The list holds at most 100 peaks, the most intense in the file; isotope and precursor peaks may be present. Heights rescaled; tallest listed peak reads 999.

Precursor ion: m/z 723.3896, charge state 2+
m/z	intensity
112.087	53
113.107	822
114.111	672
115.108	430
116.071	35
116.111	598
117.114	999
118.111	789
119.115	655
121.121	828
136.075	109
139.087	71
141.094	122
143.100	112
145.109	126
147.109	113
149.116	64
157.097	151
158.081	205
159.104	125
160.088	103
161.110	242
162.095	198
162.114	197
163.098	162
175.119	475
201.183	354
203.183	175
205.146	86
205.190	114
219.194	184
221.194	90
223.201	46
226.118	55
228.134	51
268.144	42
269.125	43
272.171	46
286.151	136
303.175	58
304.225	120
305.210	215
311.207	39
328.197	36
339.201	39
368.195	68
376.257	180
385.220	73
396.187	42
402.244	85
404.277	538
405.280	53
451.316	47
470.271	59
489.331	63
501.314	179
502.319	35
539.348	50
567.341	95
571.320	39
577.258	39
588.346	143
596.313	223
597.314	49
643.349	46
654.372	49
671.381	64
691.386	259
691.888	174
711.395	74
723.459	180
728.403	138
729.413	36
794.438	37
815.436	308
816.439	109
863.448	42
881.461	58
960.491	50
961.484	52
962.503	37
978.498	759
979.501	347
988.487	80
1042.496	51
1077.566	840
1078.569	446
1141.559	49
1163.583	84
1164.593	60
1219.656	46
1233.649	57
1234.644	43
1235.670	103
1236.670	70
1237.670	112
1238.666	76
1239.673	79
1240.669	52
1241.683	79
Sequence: [iTRAQ8plex]-VYSGM[Oxidation]SVVQR (99%)
Modifications: an iTRAQ 8-plex tag on the N-terminus and oxidation on M5 | Calculated mass: 1444.7651 Da | Explained intensity: 61% | Bond coverage: 9 of 9 | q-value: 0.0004 | From protein: Peptidyl-prolyl cis-trans isomerase (PTTT1_LOCUS28376, A0A8J9T5M4) | Protein positions: 129-138 | Species: Phaeodactylum tricornutum | Order not fixed by the main ion series: none
Ions assigned: 175.119 -> y1; 303.175 -> y2; 402.244 -> y3; 501.314 -> y4; 588.346 -> y5; 368.195 -> y6^2+; 1042.496 -> y9; 404.277 -> b1; 567.341 -> b2; 654.372 -> b3; 711.395 -> b4; 286.151 -> y2-17; 385.220 -> y3-17; 571.320 -> y5-17; 671.381 -> y6-64; 728.403 -> y7-64; 815.436 -> y8-64; 978.498 -> y9-64; 794.438 -> b5-64; 881.461 -> b6-64; 539.348 -> a2; 691.386 -> precursor-64^2+; 112.087 -> immonium R-17; 136.075 -> immonium Y; 305.210 -> cleaved tag; 113.107 -> reporter; 114.111 -> reporter; 115.108 -> reporter; 116.111 -> reporter; 117.114 -> reporter; 118.111 -> reporter; 119.115 -> reporter; 121.121 -> reporter; 405.280 -> b1 isotope; 502.319 -> y4 isotope; 691.888 -> precursor-64^2+ isotope; 729.413 -> y7-64 isotope; 816.439 -> y8-64 isotope; 979.501 -> y9-64 isotope

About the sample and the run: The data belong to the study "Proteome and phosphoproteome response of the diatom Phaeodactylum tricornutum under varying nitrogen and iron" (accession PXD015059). Sample organism: Phaeodactylum tricornutum. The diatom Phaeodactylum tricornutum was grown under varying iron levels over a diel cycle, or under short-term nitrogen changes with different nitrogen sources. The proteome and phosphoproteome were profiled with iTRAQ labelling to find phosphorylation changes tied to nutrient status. The sample: material: cells. Proteolysis was carried out with trypsin. MS/MS acquired on LTQ Orbitrap Velos.